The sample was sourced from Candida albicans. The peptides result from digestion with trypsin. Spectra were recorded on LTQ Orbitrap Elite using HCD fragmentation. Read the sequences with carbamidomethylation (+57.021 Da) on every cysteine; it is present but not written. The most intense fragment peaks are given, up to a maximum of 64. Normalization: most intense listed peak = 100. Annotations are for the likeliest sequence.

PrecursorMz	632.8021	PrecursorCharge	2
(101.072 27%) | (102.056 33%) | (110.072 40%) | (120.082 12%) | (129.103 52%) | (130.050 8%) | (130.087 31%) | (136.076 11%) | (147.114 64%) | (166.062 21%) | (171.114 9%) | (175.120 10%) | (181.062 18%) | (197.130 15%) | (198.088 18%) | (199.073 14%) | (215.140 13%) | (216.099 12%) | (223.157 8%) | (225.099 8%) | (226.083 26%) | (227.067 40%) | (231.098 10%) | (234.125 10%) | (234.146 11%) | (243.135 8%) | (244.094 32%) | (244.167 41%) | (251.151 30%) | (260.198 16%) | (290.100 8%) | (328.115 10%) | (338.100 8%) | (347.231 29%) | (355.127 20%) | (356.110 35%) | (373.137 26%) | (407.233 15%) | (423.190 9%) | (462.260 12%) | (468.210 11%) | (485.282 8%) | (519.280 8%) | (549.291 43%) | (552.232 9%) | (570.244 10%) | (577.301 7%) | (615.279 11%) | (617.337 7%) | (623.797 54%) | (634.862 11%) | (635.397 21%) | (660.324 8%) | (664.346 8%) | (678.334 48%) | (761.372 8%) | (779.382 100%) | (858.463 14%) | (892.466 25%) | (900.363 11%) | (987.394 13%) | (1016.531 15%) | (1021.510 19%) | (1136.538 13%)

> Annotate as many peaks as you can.
147.114 is y1, 260.198 is y2, 347.231 is y3, 462.260 is y4, 549.291 is y5, 678.334 is y6, 779.382 is y7, 892.466 is y8, 1021.510 is y9, 1136.538 is y10, 244.094 is b2, 373.137 is b3, 129.103 is y1-H2O, 130.087 is y1-NH3, 660.324 is y6-H2O, 761.372 is y7-H2O, 226.083 is b2-H2O, 227.067 is b2-NH3, 355.127 is b3-H2O, 356.110 is b3-NH3, 468.210 is b4-H2O, 570.244 is b5-NH3, 900.363 is b8-H2O, 987.394 is b9-H2O, 101.072 is a1, 216.099 is a2, 623.797 is precursor-H2O 2+, 197.130 is LT-H2O internal, 215.140 is LT internal, 231.098 is TE internal, 243.135 is EL internal, 290.100 is SDS internal, 102.056 is E immonium

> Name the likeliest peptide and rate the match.
QDELTESDSIK
Confidence: almost certain, 99%

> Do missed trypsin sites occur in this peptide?
Zero.

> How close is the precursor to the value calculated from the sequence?
Theoretical m/z = 632.7988, thus error = +5.2 ppm.

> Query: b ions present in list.
b2 and b3.

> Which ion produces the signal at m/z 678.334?
You are looking at y6 at m/z 678.334, which corresponds to the last 6 residues (ESDSIK), charge 1+.